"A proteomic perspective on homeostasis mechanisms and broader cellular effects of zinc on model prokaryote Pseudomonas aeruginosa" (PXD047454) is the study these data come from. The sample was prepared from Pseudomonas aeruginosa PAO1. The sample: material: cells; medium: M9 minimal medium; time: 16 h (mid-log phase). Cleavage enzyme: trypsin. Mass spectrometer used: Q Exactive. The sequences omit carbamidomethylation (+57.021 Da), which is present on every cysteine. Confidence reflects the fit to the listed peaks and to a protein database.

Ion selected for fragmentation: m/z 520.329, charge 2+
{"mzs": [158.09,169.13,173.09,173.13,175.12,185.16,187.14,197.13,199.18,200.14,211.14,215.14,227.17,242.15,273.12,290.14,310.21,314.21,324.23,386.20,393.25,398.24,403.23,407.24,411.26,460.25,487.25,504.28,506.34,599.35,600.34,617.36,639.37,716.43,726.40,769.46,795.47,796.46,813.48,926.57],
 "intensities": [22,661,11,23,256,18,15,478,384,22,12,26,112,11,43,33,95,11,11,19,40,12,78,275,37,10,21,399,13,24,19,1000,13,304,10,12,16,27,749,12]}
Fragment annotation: 175.12 = y1, 290.14 = y2, 403.23 = y3, 504.28 = y4, 617.36 = y5, 716.43 = y6, 813.48 = y7, 407.24 = y7²⁺, 926.57 = y8, 227.17 = b2, 324.23 = b3, 158.09 = y1-NH3, 273.12 = y2-NH3, 386.20 = y3-NH3, 487.25 = y4-NH3, 599.35 = y5-H2O, 600.34 = y5-NH3, 795.47 = y7-H2O, 796.46 = y7-NH3, 398.24 = y7-H2O²⁺, 199.18 = a2, 169.13 = int(PV-CO), 187.14 = int(IT-CO), 197.13 = int(PV), 211.14 = int(LP), 215.14 = int(IT), 310.21 = int(LPV), 314.21 = int(VIT), 411.26 = int(PVIT), 639.37 = int(PVITID)
Top candidate: ILPVITIDR
Confidence in the match: near certain
Modifications: none | Calculated monoisotopic mass: 1038.6437 Da | Share of listed intensity explained: 97% | Species: Pseudomonas aeruginosa | Observed mass: 1038.643 Da | Order taken from the database: none